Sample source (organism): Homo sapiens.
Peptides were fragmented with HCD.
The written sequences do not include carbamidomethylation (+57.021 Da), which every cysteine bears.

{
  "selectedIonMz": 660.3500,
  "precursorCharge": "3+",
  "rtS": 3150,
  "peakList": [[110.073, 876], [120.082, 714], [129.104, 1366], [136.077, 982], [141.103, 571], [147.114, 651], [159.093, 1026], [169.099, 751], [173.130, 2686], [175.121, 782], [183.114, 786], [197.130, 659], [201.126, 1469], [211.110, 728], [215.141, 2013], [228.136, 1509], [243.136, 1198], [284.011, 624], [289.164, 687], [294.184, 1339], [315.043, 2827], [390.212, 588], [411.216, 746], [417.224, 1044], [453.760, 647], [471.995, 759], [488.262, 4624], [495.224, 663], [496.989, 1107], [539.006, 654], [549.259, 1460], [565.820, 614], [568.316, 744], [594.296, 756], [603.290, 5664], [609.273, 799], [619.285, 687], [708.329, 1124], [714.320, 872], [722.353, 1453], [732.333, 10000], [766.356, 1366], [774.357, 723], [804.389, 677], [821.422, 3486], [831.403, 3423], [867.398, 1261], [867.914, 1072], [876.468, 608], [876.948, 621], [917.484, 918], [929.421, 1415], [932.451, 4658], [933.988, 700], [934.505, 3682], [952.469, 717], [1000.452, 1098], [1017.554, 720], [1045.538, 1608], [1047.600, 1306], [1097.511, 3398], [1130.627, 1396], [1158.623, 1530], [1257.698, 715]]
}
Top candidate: LNEDLHVLITVEDAQNR, 99%
Modifications: none; Formula: C84H139N25O30; Error: +8.2 ppm; Share of listed intensity explained: 64%; Cleavages seen: 12 of 16; From protein: KH domain-containing RNA-binding protein QKI (QKI, Q96PU8); Protein positions: 147-163; Species: Homo sapiens
Marked peaks:
- y6, 732.33
- y5, 603.29
- y8, 932.45
- y4, 488.26
- b8, 934.51
- b7, 821.42
- y7, 831.40
- int TV-CO, 173.13
- int IT, 215.14
- y9, 1045.54
- y10, 1158.62
- b2, 228.14
- int TV, 201.13
- b6, 722.35
- b10-H2O, 1130.63
- b9, 1047.60
- y3, 417.22
- b8-NH3, 917.48
- immonium H, 110.07
- y6-H2O, 714.32
- int TV-H2O, 183.11
- y1, 175.12
- b7^2+, 411.22
- b2-NH3, 211.11
- y11, 1257.70
- y2, 289.16
- b7-NH3, 804.39
- int EDLH, 495.22
- int IT-H2O, 197.13
- b10-H2O^2+, 565.82